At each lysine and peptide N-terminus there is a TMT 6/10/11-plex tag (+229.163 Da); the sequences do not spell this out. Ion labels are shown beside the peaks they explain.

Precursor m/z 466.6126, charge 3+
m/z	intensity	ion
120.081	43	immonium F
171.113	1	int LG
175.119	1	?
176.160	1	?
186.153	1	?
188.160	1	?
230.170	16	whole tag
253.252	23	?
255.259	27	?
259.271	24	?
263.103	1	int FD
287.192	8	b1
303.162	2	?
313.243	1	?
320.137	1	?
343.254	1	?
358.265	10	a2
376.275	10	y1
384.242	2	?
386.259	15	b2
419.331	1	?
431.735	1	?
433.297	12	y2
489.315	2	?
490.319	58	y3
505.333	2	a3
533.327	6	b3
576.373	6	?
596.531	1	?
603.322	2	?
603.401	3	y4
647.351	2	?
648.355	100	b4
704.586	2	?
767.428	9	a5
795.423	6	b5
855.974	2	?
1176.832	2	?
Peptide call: GVFDFLGGK
Chance of being right: 0.99
Calculated mass: 1396.8120 Da
Backbone bonds with an ion: 8 of 8
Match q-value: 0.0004
Measured neutral mass: 1396.816 Da
Order not shown by the fragments: none

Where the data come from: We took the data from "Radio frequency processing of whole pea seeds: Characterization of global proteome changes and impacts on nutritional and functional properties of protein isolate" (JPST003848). The sample originates from Lathyrus oleraceus subsp. oleraceus. Sample conditions: material: seed protein isolate. Digest: trypsin. Spectra from Q Exactive.